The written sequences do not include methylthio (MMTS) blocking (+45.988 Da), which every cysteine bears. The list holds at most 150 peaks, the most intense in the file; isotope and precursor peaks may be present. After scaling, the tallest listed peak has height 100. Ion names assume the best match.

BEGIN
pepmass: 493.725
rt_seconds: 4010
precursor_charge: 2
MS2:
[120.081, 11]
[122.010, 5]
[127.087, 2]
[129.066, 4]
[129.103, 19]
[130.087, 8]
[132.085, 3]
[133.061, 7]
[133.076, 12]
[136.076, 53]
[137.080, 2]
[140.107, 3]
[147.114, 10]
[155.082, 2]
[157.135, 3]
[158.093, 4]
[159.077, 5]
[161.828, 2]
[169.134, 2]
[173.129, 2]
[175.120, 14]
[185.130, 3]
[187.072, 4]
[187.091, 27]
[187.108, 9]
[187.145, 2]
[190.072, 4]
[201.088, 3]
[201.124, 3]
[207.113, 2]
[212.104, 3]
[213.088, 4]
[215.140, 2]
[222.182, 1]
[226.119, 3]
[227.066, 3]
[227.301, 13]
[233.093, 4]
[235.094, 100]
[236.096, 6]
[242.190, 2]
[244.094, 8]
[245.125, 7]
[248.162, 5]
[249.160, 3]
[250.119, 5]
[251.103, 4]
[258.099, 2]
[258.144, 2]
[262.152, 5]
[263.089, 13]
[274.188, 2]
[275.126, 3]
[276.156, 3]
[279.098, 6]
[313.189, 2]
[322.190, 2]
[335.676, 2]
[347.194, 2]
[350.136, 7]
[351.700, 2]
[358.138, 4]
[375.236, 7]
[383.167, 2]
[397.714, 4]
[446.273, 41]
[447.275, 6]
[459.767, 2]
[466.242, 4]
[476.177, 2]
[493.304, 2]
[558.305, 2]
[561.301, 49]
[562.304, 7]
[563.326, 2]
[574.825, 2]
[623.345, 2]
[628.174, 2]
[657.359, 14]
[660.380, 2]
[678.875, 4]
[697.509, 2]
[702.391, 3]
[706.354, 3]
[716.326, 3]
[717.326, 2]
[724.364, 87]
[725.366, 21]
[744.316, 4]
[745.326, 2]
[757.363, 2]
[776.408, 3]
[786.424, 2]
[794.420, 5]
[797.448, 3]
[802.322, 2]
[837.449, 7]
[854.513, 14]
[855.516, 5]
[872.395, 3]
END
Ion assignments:
- a(1), 122.010
- imm Y, 136.076
- imm Y isotope, 137.080
- int(AI-CO), 157.135
- y(1)-NH3, 158.093
- int(DA-CO), 159.077
- int(IS-CO), 173.129
- y(1), 175.120
- int(AI), 185.130
- int(DA), 187.072
- int(IS), 201.124
- a(2), 235.094
- a(2) isotope, 236.096
- y(2)-NH3, 245.125
- int(YD-CO), 251.103
- y(2), 262.152
- b(2), 263.089
- int(YD), 279.098
- int(YDA), 350.136
- y(3), 375.236
- y(4), 446.273
- y(4) isotope, 447.275
- y(5), 561.301
- y(5) isotope, 562.304
- y(6)-H2O, 706.354
- y(6), 724.364
- y(6) isotope, 725.366
- y(7), 837.449
Best match: CLYDAISR
Conf.: very high, 99%
Elemental formula: C41H67N11O13S2 | Theoretical neutral mass: 985.4361 Da | Neutral mass: 985.435 Da

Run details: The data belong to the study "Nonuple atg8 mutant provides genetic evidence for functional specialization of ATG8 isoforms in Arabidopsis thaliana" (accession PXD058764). Source organism: Arabidopsis thaliana. Experimental condition: strain: Col-0; material: seedlings, 7-day-old; extract: streptavidin pull-down of biotinylated proteins, on-bead trypsin digest. Digestion was done with trypsin. Acquisition details: instrument Orbitrap Exploris 480, fragmentation HCD.